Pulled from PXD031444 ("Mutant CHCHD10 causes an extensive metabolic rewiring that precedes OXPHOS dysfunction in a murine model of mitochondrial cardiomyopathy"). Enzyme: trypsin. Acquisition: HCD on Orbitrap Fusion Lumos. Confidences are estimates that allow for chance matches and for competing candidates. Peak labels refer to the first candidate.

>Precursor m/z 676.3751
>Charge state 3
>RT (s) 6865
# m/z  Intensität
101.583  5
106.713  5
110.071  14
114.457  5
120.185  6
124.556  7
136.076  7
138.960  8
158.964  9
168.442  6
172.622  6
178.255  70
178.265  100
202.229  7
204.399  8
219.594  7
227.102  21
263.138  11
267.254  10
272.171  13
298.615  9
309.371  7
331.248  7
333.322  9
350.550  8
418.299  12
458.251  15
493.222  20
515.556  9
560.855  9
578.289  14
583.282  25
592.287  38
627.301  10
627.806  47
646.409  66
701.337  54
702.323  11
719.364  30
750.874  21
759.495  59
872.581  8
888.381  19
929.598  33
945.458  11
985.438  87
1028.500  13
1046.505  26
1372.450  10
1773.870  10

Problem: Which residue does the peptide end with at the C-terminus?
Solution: Arginine [R].

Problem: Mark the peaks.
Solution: y2 272.171, y3 458.251, y5 702.323, y7 888.381, y8 985.438, y8^2 493.222, b1 418.299, b3 646.409, b4 759.495, b5 872.581, b6 929.598

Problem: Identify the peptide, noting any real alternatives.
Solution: [TMTpro]-ILDIIGLPGEEDWPR (prob. 99%)

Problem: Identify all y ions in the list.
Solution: y2, y3, y5, y7 and y8.

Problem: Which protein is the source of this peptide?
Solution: Cyclin-dependent kinase 6 (Cdk6, Q64261), residues 231 to 245.

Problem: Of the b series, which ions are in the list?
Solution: b1, b3, b4, b5 and b6.